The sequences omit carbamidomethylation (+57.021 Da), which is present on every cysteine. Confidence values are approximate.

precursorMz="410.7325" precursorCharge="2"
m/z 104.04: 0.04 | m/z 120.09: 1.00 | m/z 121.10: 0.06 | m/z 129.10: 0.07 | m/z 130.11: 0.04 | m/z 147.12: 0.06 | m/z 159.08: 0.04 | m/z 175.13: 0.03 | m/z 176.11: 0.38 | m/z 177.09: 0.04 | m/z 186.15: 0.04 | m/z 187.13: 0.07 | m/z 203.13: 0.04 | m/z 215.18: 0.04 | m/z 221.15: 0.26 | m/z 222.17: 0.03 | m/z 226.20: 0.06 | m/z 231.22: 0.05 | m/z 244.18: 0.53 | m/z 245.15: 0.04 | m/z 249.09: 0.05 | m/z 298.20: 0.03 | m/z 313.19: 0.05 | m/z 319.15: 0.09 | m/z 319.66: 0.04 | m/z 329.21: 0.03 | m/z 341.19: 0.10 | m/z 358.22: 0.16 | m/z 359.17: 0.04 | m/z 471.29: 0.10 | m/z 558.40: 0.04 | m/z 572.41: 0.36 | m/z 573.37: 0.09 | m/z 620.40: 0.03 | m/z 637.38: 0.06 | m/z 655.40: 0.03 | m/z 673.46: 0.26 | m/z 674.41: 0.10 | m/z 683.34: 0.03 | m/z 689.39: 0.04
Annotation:
mz,ion
147.12,y1 +K
244.18,y2 +P
358.22,y3 +N
471.29,y4 +L
572.41,y5 +T
673.46,y6 +T
249.09,b2 +FT
674.41,b6
129.10,y1-H2O
226.20,y2-H2O
341.19,y3-NH3
655.40,y6-H2O
231.22,b2-H2O
221.15,a2
359.17,y3 isotope
573.37,y5 isotope
Match: FTTLNPK 99%
PTMs: none; Formula: C38H61N9O11; Theoretical neutral mass: 819.4491 Da; Bond coverage: 6 of 6; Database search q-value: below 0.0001

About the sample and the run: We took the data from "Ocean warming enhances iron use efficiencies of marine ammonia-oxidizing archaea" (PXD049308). The sample material stems from Nitrosopumilus maritimus SCM1. Recorded for this sample: strain: SCM1; material: whole cells; medium: trace metal clean medium with 1 mM ammonia. Enzymatic digestion was performed using trypsin. MS used: Orbitrap Fusion. Fragment tolerance: 0.5 m/z.